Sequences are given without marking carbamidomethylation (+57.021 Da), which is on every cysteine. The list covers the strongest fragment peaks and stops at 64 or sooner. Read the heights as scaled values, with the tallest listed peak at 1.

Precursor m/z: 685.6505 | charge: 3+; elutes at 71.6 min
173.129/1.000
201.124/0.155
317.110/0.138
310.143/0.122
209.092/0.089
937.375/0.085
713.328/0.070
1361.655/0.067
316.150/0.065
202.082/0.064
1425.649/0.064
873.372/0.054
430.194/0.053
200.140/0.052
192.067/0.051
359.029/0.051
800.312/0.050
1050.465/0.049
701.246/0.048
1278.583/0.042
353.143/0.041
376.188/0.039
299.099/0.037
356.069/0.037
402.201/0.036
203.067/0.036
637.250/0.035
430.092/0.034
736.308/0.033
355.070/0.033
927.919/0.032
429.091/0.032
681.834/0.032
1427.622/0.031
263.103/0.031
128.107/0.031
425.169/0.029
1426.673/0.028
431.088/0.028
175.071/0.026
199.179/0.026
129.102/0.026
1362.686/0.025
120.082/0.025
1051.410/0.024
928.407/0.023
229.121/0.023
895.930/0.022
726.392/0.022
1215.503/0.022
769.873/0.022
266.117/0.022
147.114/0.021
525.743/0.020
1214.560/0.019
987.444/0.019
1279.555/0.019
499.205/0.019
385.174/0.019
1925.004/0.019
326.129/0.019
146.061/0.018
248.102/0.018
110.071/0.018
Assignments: 147.11 y1; 310.14 y2; 425.17 y3; 701.25 y5; 800.31 y6; 937.38 y7; 1050.47 y8; 525.74 y8++; 1278.58 y10; 1425.65 y11; 713.33 y11++; 769.87 y12++; 927.92 y15++; 201.12 b2; 316.15 b3; 129.10 y1-H2O; 637.25 y5-CH4SO; 385.17 b4-H2O; 499.21 b5-H2O; 173.13 a2; 175.07 int. DS-CO; 202.08 int. SN; 203.07 int. DS; 229.12 int. ID; 263.10 int. FD; 299.10 int. DSN-H2O; 317.11 int. DSN; 376.19 int. IFD; 430.19 int. IDSN; 110.07 Imm-H; 120.08 Imm-F
Sequences that fit: {"SIDSNIFDLLHVM[Oxidation]EDM[Dioxidation]K": "high"}
Modified residues: oxidation on M13 and dioxidation on M16; Monoisotopic mass: 2053.9336 Da; Share of listed intensity explained: 70%; Cleavages seen: 12 of 16; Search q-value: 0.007; Source protein: Merozoite surface protein MSA180 (PF3D7_1014100, Q8IJQ4); Protein positions: 534-550; Species: Plasmodium falciparum; Neutral mass: 2053.930 Da

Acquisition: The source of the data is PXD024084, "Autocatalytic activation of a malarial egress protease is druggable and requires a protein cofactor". The origin of the sample is Plasmodium falciparum 3D7. The study examines how the malaria parasite egress protease SERA6 is activated at egress. Internally HA-tagged SERA6 (SERA6-mTAP) was immunoprecipitated from schizonts sampled over the course of egress. Coomassie-stained gel bands were analysed by peptide mapping to define the processed SERA6 species and co-purifying proteins. Schizont lysates were immunoprecipitated with anti-HA magnetic beads, separated by SDS-PAGE, and Coomassie bands were excised and digested in-gel with trypsin. Nano-LC on a C18 EasySpray column, DDA on an Orbitrap Fusion Lumos. Sample details: material: schizonts (in human erythrocytes); extract: anti-HA immunoprecipitate, SDS-PAGE gel band; fraction: gel band I. Enzymatic digestion was performed using trypsin. For these measurements the instrument was Orbitrap Fusion Lumos and fragmentation was done by HCD.